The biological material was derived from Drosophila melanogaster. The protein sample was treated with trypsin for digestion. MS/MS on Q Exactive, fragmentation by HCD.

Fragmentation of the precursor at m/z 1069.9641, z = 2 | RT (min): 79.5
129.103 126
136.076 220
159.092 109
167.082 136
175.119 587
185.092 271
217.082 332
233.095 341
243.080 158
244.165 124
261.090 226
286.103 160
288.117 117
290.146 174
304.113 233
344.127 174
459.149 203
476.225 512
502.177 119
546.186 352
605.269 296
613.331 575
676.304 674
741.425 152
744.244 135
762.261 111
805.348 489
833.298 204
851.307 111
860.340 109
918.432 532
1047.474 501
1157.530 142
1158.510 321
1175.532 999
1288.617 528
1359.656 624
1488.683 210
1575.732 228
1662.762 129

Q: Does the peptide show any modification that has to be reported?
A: No, none to report.

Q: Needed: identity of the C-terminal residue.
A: R (arginine).

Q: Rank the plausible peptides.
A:
1. EMTDSSEAIQELEAEWDR (confidence 99%)

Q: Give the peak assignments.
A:
- immonium W, 159.092
- y1, 175.119
- internal TD, 217.082
- a2, 233.095
- b2-18, 243.080
- b2, 261.090
- internal TDS-18, 286.103
- internal SEA, 288.117
- y2, 290.146
- internal TDS, 304.113
- b3-18, 344.127
- y3, 476.225
- b5-18, 546.186
- y4, 605.269
- y5, 676.304
- b7-18, 762.261
- y6, 805.348
- b8-18, 833.298
- b8, 851.307
- y7, 918.432
- y8, 1047.474
- y9-18, 1157.530
- y9-17, 1158.510
- y9, 1175.532
- y10, 1288.617
- y11, 1359.656
- y12, 1488.683
- y13, 1575.732
- y14, 1662.762

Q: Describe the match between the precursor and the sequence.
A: Theory gives m/z 1069.9628; the error is then +1.2 ppm.

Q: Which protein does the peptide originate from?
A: DNA-directed RNA polymerase II subunit RPB1 (Polr2A, P04052), residues 933 to 950; the same sequence is also encoded elsewhere (other genes: 2).

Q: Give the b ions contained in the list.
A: b2 and b8.

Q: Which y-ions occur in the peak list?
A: y1, y2, y3, y4, y5, y6, y7, y8, y9, y10, y11, y12, y13 and y14.